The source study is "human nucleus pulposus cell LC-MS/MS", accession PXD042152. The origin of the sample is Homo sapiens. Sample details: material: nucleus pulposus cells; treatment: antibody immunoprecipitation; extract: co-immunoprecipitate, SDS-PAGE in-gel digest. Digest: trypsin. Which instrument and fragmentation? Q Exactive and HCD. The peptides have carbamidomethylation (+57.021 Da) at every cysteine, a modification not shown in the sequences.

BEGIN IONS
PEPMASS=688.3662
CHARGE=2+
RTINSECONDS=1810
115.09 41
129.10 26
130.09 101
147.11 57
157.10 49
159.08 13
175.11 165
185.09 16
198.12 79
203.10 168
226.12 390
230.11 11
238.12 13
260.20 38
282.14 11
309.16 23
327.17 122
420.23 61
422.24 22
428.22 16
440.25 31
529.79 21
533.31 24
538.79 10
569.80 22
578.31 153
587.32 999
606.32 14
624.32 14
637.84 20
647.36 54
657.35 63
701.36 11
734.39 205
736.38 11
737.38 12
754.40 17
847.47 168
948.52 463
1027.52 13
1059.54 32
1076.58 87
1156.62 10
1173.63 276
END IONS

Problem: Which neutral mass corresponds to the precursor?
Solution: 1374.718 Da [(m/z − 1.00728) × 2].

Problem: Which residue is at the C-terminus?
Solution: K, lysine.

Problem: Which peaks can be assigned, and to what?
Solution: y1 +K (147.11); y2 +L (260.20); y3 +C (420.23); y4 +L (533.31); y5 +N (647.36); y6 +S (734.39); y7 +L (847.47); y8 +T (948.52); y9 +Q (1076.58); y9^2 (538.79); y10 +P (1173.63); y10^2 (587.32); y11^2 +T (637.84); b2 +TT (203.10); b4 +PQ (428.22); y1-H2O (129.10); y1-NH3 (130.09); y9-NH3 (1059.54); y9-H2O^2 (529.79); y10-H2O^2 (578.31); b2-H2O (185.09); b3-H2O (282.14); a2 (175.11); int(PQ-CO) (198.12); int(PQ) (226.12); int(QT) (230.11); int(TPQ-H2O) (309.16); int(TPQ) (327.17); int(PQTL) (440.25)

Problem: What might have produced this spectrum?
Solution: TTPQTLSNLCLK
Assignment confidence: 0.99